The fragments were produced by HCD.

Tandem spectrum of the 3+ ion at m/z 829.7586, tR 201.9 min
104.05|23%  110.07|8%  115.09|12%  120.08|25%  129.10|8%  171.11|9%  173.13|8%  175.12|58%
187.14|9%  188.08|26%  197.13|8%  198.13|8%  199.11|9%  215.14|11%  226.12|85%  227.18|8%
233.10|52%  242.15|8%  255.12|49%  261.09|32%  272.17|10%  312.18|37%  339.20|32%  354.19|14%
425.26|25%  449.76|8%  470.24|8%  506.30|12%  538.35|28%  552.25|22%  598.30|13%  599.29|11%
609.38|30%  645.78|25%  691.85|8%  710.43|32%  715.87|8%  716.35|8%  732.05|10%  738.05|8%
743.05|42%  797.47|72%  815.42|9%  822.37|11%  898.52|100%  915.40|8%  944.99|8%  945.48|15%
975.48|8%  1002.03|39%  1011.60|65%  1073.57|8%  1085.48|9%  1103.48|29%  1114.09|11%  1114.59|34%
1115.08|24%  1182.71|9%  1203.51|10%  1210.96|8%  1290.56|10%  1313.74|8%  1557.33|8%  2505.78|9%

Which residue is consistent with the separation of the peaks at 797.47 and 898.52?
The residue matching the gap of 101.05 is threonine (T), residue mass 101.05.

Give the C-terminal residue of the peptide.
R = arginine.

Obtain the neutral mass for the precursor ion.
A neutral mass of 2486.254 Da follows from (m/z − 1.00728) × 3.

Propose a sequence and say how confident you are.
MEPQLMQTSEMGILTSTALLHR
Reliability: 0.99
Competing matches: none

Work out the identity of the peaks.
104.05 (immonium M); 110.07 (immonium H); 171.11 (int. GI); 175.12 (y1); 187.14 (int. LT-CO); 197.13 (int. LT-H2O); 198.13 (int. PQ-CO); 215.14 (int. LT); 226.12 (int. PQ); 227.18 (int. IL); 233.10 (a2); 242.15 (int. QL); 261.09 (b2); 312.18 (y2); 339.20 (int. PQL); 425.26 (y3); 449.76 (y8++); 506.30 (y9++); 538.35 (y4); 599.29 (b5); 609.38 (y5); 710.43 (y6); 797.47 (y7); 898.52 (y8); 944.99 (y17++); 945.48 (y17++ iso1); 1011.60 (y9); 1114.09 (y20++)

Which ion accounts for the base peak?
m/z: 898.52 | Ion: y8 | Description: the last 8 residues (TSTALLHR), charge 1+

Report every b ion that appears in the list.
b2 and b5.

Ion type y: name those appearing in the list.
y1, y2, y3, y4, y5, y6, y7, y8, y9, y17 and y20.

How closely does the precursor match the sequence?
+8.4 ppm, based on a calculated m/z of 829.7517.